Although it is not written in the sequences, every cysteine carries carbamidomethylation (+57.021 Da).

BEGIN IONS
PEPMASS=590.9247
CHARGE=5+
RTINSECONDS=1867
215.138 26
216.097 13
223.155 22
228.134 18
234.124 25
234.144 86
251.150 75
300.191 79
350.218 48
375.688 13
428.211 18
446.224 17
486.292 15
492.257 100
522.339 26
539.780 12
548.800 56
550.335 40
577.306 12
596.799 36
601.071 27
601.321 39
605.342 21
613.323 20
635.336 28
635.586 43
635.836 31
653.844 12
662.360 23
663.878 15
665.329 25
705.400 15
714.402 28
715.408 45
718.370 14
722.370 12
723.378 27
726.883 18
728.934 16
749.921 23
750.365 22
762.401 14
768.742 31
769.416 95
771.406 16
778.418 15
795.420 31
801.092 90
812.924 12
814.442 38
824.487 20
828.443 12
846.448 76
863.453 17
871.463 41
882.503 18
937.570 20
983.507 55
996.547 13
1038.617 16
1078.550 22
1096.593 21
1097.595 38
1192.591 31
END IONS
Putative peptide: SLVIHPPRPELSTAENILHMLRPDSK [0.99]
Theoretical neutral mass: 2949.5858 Da
Mass error: +0.4 ppm
Explained intensity: 60%
Backbone bonds with an ion: 14 of 25
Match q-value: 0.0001
Protein: Citrate synthase (Cthe_3027, A3DJU4)
Position in protein: 202-227
Organism: Acetivibrio thermocellus
Observed mass: 2949.587 Da
What each peak is: int. IH-CO 223.155, int. NI 228.134, y2 234.144, int. IH 251.150, b3 300.191, int. VIH 350.218, y4-H2O 428.211, y4 446.224, y8++ 492.257, a5 522.339, y9++ 548.800, b5 550.335, int. PPRPE 577.306, y10++ 605.342, y11-NH3++ 653.844, y11++ 662.360, b12++ 663.878, b13-H2O++ 705.400, b13++ 714.402, y6 715.408, y12-NH3++ 718.370, y12++ 726.883, b14++ 749.921, y13++ 762.401, y20+++ 768.742, y21+++ 801.092, y14++ 812.924, b15++ 814.442, y7-H2O 828.443, y7 846.448, b16++ 871.463, y8 983.507, y9 1096.593
Likely co-fragmented peptide: LTSIVKPDIAIITNIGVSHIEK (4+), giving b2 215.138, y7 769.416, y8 882.503, y9 996.547, b10 1038.617, y10 1097.595

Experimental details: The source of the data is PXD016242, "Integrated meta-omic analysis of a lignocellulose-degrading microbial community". Conditions of this sample: organism: SEM1b microbial consortium (Ruminiclostridium thermocellum, Coprothermobacter proteolyticus, Methanothermobacter thermautotrophicus and others); material: cells from culture; medium: spruce cellulose medium; time: 18 h. Protease: trypsin. Instrument and fragmentation method: Q Exactive, HCD.